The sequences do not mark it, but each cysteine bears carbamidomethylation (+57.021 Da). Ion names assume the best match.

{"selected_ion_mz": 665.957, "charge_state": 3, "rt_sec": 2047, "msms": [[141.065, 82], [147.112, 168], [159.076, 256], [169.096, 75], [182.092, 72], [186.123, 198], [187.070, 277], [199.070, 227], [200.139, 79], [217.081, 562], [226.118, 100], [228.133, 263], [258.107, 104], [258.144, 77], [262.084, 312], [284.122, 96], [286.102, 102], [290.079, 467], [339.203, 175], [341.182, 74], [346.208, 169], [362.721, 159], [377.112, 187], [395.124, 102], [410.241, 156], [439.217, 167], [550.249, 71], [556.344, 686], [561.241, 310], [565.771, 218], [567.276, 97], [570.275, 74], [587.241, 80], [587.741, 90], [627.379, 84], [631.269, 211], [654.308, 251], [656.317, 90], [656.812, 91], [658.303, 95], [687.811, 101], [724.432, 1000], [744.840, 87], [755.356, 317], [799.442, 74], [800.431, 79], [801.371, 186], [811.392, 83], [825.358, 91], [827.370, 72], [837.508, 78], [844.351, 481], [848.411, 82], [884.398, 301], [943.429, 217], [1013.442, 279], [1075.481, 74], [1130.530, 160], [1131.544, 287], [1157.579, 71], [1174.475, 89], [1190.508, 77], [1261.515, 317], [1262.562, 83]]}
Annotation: 395.124 -> y3+ +CES; 187.070 -> b2+ +GE; 561.241 -> b5+ +MSR; 658.303 -> b6+ +P; 844.351 -> b8+ +GE; 943.429 -> b9+ +V; 1190.508 -> b11+ +CS; 1261.515 -> b12+ +A; 631.269 -> b12++; 687.811 -> b13++ +L; 744.840 -> b14++ +N; 801.371 -> b15++ +L; 217.081 -> y2-H2O+; 377.112 -> y3-H2O+; 587.241 -> b11-NH3++; 159.076 -> a2+; 284.122 -> int(PGE); 587.741 -> b11-NH3++ isotope
Hits: {"GEMSRPGEVCSALNLCES": "99%"}
Modified residues: only the fixed ones | Chemical formula: C78H130N24O31S3 | Share of listed intensity explained: 32% | Bond coverage: 10 of 17 | Species: Homo sapiens | Measured neutral mass: 1994.849 Da | Peptide ends: one end was not made by the enzyme | Stretches of unproven order: G1-E2, M3-R5, G7-E8, C10-S11, C16-S18

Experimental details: The sample originates from Homo sapiens. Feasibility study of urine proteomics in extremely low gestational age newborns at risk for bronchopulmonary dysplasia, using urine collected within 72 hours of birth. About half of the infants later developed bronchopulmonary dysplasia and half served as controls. Conditions of this sample: material: urine; time: within 72 hours of birth; extract: MStern Blotting tryptic digest. Proteins were proteolysed with trypsin. These are HCD spectra acquired on Q Exactive.